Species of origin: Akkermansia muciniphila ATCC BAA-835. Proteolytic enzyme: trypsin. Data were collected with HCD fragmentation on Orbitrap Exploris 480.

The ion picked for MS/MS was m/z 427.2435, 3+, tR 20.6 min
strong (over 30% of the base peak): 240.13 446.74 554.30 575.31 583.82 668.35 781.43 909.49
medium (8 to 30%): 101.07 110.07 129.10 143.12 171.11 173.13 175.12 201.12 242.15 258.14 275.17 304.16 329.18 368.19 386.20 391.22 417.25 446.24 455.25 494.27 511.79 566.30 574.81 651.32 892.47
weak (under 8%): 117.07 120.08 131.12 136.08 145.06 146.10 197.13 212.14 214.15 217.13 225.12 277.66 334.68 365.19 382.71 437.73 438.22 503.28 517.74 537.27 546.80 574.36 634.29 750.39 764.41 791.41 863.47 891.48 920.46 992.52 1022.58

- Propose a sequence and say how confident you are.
    IGSLQINHLER: 99%

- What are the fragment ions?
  {"y1": 175.12, "y2": 304.16, "y3": 417.25, "y4": 554.30, "y4^2": 277.66, "y5": 668.35, "y5^2": 334.68, "y6": 781.43, "y6^2": 391.22, "y7": 909.49, "y7^2": 455.25, "y8": 1022.58, "y8^2": 511.79, "y10^2": 583.82, "b2": 171.11, "b3": 258.14, "b8": 863.47, "y5-17": 651.32, "y6-17": 764.41, "y6-17^2": 382.71, "y7-18": 891.48, "y7-17": 892.47, "y7-18^2": 446.24, "y7-17^2": 446.74, "y8-17^2": 503.28, "y9-17^2": 546.80, "y10-18^2": 574.81, "y10-17^2": 575.31, "b3-18": 240.13, "a2": 143.12, "int GS-28": 117.07, "int GS": 145.06, "int SL-28": 173.13, "int SL": 201.12, "int LQ-28": 214.15, "int LQ": 242.15, "int SLQ": 329.18, "int INH": 365.19, "int GSLQ": 386.20, "imm Q": 101.07, "imm H": 110.07}

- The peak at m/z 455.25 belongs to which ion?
  m/z 455.25 is identified as y7^2, representing the last 7 residues (QINHLER), charge 2+.

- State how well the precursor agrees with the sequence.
  The error is +3.3 ppm, given a calculated m/z of 427.2421.